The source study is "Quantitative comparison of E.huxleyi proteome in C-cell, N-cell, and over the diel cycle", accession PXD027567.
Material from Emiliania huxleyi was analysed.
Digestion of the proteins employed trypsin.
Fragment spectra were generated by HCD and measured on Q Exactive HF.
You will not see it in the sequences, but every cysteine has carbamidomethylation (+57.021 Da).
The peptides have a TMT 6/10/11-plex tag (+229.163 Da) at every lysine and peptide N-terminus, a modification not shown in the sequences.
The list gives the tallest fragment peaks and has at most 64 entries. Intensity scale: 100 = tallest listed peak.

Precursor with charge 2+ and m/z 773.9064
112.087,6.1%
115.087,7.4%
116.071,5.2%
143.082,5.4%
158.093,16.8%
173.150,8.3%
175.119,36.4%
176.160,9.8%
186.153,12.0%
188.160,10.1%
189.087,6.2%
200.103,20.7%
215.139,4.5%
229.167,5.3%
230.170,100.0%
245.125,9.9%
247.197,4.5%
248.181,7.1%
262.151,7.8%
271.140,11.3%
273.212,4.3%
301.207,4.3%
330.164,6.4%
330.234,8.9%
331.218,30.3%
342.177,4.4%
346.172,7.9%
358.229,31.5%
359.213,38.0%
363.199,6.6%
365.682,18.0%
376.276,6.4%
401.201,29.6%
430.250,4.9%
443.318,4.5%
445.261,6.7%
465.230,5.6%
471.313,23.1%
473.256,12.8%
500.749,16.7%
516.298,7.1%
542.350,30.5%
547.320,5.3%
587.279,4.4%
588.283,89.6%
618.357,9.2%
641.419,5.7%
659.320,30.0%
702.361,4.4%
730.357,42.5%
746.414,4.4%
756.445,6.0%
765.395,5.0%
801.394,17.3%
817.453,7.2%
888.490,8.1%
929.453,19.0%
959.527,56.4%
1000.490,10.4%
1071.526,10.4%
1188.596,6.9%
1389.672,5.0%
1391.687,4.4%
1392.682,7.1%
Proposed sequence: ENDAAAQAALTSR
Confidence: 99%
Matched intensity: 69%
Backbone bonds with an ion: 12 of 12
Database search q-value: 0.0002
Protein's organism: Emiliania huxleyi
Ion assignments:
175.119  y1
262.151  y2
363.199  y3
547.320  y5
618.357  y6
746.414  y7
817.453  y8
888.490  y9
959.527  y10
1188.596  y12
359.213  b1
473.256  b2
588.283  b3
659.320  b4
730.357  b5
801.394  b6
929.453  b7
1000.490  b8
1071.526  b9
158.093  y1-NH3
245.125  y2-NH3
346.172  y3-NH3
331.218  a1
445.261  a2
702.361  a5
765.395  p-NH3(2+)
115.087  int(AA-CO)
143.082  int(AA)
189.087  int(TS)
200.103  int(AQ)
215.139  int(LT)
271.140  int(AAQ)
342.177  int(AAAQ)
112.087  Imm-R-NH3
230.170  cleaved tag